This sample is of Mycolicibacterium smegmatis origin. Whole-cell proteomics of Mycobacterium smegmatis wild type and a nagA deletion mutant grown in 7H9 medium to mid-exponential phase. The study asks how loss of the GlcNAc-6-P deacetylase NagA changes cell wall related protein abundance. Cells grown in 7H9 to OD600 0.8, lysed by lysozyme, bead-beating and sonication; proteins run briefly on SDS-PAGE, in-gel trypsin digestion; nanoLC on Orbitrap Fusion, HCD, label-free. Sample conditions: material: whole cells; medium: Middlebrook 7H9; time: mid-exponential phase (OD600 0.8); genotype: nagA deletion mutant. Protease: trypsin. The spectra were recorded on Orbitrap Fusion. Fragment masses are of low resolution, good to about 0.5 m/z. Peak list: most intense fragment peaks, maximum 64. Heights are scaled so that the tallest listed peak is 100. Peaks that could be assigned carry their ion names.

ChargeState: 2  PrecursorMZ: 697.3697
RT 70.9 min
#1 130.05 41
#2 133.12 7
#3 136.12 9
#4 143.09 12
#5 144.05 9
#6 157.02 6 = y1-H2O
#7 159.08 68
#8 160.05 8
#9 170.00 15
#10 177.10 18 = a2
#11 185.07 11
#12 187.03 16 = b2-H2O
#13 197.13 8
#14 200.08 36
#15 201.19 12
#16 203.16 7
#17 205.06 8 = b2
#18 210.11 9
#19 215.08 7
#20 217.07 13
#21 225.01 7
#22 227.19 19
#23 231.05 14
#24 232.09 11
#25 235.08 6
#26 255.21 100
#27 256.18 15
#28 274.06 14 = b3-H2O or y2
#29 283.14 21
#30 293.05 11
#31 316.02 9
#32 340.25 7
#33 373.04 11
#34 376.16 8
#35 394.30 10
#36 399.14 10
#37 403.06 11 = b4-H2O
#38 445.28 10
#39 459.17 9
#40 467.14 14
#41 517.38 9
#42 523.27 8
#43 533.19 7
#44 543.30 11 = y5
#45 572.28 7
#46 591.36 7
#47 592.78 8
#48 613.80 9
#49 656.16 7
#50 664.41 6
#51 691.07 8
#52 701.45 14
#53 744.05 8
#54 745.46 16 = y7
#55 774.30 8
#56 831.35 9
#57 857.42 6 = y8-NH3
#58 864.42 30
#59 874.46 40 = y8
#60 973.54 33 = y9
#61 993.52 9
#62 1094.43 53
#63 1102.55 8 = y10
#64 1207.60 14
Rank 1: GFSEVETTLGVVR (0.90)
Modified residues: none
Elemental formula: C61H100N16O21
Theoretical neutral mass: 1392.7249 Da
Precursor mass error: -0.0 ppm
Intensity explained: 19%
Bond coverage: 6 of 12
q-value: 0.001
Organism: Mycolicibacterium smegmatis
Order taken from the database: G1-F2, L9-R13